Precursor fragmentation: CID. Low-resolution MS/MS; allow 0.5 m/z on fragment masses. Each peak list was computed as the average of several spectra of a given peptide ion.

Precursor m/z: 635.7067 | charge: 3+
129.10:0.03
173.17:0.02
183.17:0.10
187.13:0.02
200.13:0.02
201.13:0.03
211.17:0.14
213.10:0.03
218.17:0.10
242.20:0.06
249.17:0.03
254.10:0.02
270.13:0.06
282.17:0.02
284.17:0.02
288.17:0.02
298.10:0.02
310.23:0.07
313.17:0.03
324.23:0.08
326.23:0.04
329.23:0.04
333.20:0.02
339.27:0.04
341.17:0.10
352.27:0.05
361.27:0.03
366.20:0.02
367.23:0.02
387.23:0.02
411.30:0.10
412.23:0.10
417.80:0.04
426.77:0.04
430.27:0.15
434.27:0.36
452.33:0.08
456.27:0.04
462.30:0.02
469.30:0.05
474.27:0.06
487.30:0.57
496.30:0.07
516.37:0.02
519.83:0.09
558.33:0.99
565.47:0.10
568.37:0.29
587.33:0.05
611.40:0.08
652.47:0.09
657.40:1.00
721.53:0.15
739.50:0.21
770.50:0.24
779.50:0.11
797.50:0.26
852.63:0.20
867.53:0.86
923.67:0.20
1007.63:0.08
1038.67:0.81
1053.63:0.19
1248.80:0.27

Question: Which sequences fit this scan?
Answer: KIPILSSLADPLVAGPDAK - 0.99

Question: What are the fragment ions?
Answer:
- 129.10: y1-H2O
- 200.13: y2-H2O
- 201.13: y2-NH3
- 218.17: y2
- 242.20: b2
- 329.23: y7^2
- 333.20: y3
- 339.27: b3
- 426.77: b8^2
- 430.27: y4
- 434.27: y9^2
- 452.33: b4
- 462.30: b9^2
- 469.30: y5-H2O
- 487.30: y5
- 519.83: b10^2
- 558.33: y6
- 565.47: b5
- 568.37: b11^2
- 652.47: b6
- 657.40: y7
- 721.53: b7-H2O
- 739.50: b7
- 770.50: y8
- 852.63: b8
- 867.53: y9
- 923.67: b9
- 1038.67: b10
- 1053.63: y11
- 1248.80: b12